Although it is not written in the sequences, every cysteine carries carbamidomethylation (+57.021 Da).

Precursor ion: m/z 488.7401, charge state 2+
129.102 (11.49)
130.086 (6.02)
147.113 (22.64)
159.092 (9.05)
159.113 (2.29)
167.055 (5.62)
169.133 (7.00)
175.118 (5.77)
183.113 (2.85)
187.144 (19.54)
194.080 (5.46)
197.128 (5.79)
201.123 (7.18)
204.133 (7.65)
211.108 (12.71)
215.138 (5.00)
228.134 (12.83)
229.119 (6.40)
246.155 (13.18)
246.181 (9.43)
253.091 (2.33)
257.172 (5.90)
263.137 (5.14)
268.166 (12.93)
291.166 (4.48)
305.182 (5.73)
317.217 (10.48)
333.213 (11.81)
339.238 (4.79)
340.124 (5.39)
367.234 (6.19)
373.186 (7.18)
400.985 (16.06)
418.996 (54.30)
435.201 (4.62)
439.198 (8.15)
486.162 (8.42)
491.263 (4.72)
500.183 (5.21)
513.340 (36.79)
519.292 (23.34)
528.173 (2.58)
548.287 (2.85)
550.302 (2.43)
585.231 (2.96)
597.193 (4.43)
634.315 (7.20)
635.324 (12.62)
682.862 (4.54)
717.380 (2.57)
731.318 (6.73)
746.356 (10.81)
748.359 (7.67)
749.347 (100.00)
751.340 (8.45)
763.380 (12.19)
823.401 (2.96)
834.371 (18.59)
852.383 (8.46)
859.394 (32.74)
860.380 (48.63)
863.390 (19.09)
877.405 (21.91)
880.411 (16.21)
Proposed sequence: LDEQWTGK
Certainty: very likely, 90%
PTMs: none | Formula: C43H65N11O15 | Error: -0.5 ppm | Intensity explained: 15% | Bonds covered: 6 of 7 | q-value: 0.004 | Taxon: Trichoplusia ni | Order not fixed by the main ion series: E3-Q4
Peak identities: 147.11 is y1+ | 863.39 is y7+ | 211.11 is b2-H2O+ | 129.10 is y1-H2O+ | 159.09 is immonium W | 748.36 is y6+ | 204.13 is y2+ | 201.12 is a2+ | 229.12 is b2+ | 130.09 is y1-NH3+ | 305.18 is y3+ | 491.26 is y4+

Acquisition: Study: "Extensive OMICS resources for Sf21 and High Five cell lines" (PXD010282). Organisms in this study: Spodoptera frugiperda and Trichoplusia ni. The digest was prepared with trypsin. Fragment m/z values are singly charged equivalents where a charge could be assigned, and as recorded otherwise.